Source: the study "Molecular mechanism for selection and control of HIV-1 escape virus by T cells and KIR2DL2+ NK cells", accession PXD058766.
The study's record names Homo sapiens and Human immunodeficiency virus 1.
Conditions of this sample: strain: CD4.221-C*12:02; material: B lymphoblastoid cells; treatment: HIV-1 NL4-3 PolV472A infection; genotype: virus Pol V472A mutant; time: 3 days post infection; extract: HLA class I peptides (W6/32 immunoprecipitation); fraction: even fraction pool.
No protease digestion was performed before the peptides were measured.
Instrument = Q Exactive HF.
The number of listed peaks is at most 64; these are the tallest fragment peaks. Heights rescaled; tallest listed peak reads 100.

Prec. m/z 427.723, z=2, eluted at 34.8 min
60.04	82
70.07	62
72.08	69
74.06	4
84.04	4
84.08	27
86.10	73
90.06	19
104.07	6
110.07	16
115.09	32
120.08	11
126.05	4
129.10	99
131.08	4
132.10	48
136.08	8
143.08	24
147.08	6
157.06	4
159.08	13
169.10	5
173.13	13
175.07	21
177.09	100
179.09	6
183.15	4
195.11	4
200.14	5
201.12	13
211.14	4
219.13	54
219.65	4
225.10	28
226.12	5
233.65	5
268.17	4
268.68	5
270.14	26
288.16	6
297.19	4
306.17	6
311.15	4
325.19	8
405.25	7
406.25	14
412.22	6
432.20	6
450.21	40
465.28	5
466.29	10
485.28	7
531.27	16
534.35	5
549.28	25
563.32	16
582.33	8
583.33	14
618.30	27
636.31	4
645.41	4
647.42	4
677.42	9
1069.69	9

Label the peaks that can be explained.
* 132.10 = y1 +L
* 219.13 = y2 +S
* 306.17 = y3 +S
* 225.10 = b2 +HS
* 450.21 = b5 +PGA
* 549.28 = b6 +V
* 636.31 = b7 +S
* 201.12 = y2-H2O
* 288.16 = y3-H2O
* 432.20 = b5-H2O
* 531.27 = b6-H2O
* 618.30 = b7-H2O
* 147.08 = int. SS-CO
* 157.06 = int. SS-H2O
* 175.07 = int. SS
* 226.12 = int. PGA
* 325.19 = int. PGAV
* 412.22 = int. PGAVS
* 60.04 = S immonium
* 70.07 = P immonium
* 72.08 = V immonium
* 86.10 = L/I immonium
* 110.07 = H immonium

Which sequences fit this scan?
HSPGAVSSL
Confidence in the match: confident

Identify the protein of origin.
WD repeat and coiled-coil-containing protein (WDCP, Q9H6R7, Homo sapiens), residues 689 to 697.

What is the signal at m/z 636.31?
Ion b7 is the peak at m/z 636.31: the first 7 residues (HSPGAVS), charge 1+.